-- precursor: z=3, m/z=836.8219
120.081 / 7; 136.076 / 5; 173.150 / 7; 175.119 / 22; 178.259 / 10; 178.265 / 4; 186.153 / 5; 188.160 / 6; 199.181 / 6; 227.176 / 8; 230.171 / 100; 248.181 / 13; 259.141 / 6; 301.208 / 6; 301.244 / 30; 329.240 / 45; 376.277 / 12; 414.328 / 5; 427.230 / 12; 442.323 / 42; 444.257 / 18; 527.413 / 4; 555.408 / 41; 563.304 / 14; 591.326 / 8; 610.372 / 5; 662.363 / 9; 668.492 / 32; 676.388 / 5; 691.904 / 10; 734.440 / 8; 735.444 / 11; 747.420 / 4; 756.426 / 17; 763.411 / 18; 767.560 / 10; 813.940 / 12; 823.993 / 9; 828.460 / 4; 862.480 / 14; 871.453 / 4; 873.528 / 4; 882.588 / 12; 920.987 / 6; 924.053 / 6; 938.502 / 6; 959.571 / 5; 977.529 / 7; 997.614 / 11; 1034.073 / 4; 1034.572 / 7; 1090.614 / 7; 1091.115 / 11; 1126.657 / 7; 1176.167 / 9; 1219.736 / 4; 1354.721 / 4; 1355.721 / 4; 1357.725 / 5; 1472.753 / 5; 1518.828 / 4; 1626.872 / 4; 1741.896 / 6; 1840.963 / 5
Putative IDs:
  [+229.1629]-VLLLVDDEYK[+229.1629]VTAFPATR - 0.99
Molecular formula: C111[13C]8H192N24[15N]2O32; Theoretical neutral mass: 2507.4405 Da; Precursor error: +1.3 ppm
Ions assigned:
120.081 / 7 immonium F; 136.076 / 5 immonium Y; 173.150 / 7 ?; 175.119 / 22 y_1; 178.259 / 10 ?; 178.265 / 4 ?; 186.153 / 5 ?; 188.160 / 6 ?; 199.181 / 6 internal LL-28; 227.176 / 8 internal LL; 230.171 / 100 intact tag; 248.181 / 13 ?; 259.141 / 6 y_2-17; 301.208 / 6 ?; 301.244 / 30 a_1; 329.240 / 45 b_1; 376.277 / 12 ?; 414.328 / 5 a_2; 427.230 / 12 y_4-17; 442.323 / 42 b_2; 444.257 / 18 y_4; 527.413 / 4 a_3; 555.408 / 41 b_3; 563.304 / 14 ?; 591.326 / 8 y_5; 610.372 / 5 y_9^2+; 662.363 / 9 y_6; 668.492 / 32 b_4; 676.388 / 5 ?; 691.904 / 10 y_10^2+; 734.440 / 8 ?; 735.444 / 11 ?; 747.420 / 4 y_11-18^2+; 756.426 / 17 y_11^2+; 763.411 / 18 y_7; 767.560 / 10 b_5; 813.940 / 12 y_12^2+; 823.993 / 9 b_10^2+; 828.460 / 4 ?; 862.480 / 14 y_8; 871.453 / 4 y_13^2+; 873.528 / 4 b_11^2+; 882.588 / 12 b_6; 920.987 / 6 y_14^2+; 924.053 / 6 b_12^2+; 938.502 / 6 ?; 959.571 / 5 b_13^2+; 977.529 / 7 y_15^2+; 997.614 / 11 b_7; 1034.073 / 4 y_16^2+; 1034.572 / 7 y_16^2+ isotope; 1090.614 / 7 y_17^2+; 1091.115 / 11 y_17^2+ isotope; 1126.657 / 7 b_8; 1176.167 / 9 ?; 1219.736 / 4 y_9; 1354.721 / 4 ?; 1355.721 / 4 ?; 1357.725 / 5 ?; 1472.753 / 5 ?; 1518.828 / 4 ?; 1626.872 / 4 y_12; 1741.896 / 6 y_13; 1840.963 / 5 y_14

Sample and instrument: Taxon: Cricetulus griseus. Experimental condition: tmt channels: CHO-K1-IgG cells, CHL-YN-IgG cells, lung tissue (triplicates); fraction: 24. Digestion was done with trypsin. Mass spectrometer: Orbitrap Fusion Lumos. Fragmentation method: HCD.